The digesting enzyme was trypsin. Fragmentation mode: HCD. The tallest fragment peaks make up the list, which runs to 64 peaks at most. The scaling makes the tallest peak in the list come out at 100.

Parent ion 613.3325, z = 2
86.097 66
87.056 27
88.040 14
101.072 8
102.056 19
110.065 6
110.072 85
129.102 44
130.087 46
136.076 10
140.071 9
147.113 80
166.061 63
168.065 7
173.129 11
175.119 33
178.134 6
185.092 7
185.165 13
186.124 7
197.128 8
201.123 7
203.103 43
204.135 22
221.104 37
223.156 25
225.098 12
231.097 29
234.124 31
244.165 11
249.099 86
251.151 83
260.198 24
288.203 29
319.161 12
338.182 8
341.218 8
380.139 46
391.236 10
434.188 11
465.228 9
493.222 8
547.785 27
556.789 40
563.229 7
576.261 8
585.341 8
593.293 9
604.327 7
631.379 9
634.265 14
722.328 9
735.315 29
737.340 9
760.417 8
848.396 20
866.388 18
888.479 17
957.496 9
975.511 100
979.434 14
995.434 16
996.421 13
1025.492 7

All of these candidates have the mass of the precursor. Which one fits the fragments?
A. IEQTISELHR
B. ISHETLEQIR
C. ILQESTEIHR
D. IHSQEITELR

D

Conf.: confident, 99%
Fragment ions:
86.097	L/I immonium
101.072	Q immonium
102.056	E immonium
110.072	H immonium
175.119	y1
223.156	a2
251.151	b2
288.203	y2
338.182	b3
547.785	y9-H2O++
556.789	y9++
604.327	p-H2O++
631.379	y5
760.417	y6
888.479	y7
957.496	y8-H2O
975.511	y8